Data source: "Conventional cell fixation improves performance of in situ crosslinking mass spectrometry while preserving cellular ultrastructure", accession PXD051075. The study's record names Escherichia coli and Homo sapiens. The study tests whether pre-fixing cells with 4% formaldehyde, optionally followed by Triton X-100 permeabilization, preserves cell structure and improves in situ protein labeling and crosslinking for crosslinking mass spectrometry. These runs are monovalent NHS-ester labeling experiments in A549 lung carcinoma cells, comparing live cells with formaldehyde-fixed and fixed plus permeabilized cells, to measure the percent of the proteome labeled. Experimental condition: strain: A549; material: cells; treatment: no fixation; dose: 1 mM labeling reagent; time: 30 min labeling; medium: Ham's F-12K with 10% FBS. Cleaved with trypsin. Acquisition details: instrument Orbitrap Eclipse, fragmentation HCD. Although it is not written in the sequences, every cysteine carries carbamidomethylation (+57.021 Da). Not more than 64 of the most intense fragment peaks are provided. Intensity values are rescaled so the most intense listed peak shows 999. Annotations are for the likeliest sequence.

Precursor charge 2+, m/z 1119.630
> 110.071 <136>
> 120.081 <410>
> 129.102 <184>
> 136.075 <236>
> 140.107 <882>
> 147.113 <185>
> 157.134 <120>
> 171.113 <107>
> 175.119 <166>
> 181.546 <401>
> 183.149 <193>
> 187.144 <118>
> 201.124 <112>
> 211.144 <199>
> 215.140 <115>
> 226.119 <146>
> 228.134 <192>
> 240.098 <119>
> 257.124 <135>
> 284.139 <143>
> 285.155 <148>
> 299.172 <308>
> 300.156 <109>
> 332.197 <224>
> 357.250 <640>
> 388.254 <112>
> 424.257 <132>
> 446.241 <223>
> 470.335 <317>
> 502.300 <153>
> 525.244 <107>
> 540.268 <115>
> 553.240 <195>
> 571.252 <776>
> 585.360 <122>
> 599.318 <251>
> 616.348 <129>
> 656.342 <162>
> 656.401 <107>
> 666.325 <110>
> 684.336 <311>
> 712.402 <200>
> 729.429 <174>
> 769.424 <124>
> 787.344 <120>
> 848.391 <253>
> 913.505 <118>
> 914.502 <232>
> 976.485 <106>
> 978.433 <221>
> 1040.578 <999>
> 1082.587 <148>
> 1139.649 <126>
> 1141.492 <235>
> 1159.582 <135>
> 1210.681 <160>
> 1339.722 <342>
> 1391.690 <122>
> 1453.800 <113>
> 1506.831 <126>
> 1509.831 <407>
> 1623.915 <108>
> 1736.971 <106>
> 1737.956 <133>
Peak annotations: {"120.081": "immonium F", "129.102": "y1-H2O", "147.113": "y1", "171.113": "b2", "285.155": "int. NLG", "300.156": "int. GIE", "357.250": "y3", "446.241": "int. FK(prop)N", "470.335": "y4", "502.300": "b4", "571.252": "int. PWTAD", "585.360": "y5", "599.318": "b5-NH3", "616.348": "b5", "656.401": "y6", "684.336": "int. PWTADI", "712.402": "b6-NH3", "729.429": "b6", "769.424": "b7-NH3", "1040.578": "y9", "1082.587": "b10-NH3", "1139.649": "y10", "1210.681": "y11", "1339.722": "y12", "1509.831": "y14", "1736.971": "y16"}
Sequence: GLFK(prop)NLGIEAVPWTADIPLK, 90%
Modifications: propionylation on K4
Chemical formula: C107H168N24O28
Bond coverage: 13 of 19
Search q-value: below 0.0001
Protein: Dimethyladenosine transferase 2, mitochondrial (TFB2M, Q9H5Q4)
Protein's organism: Homo sapiens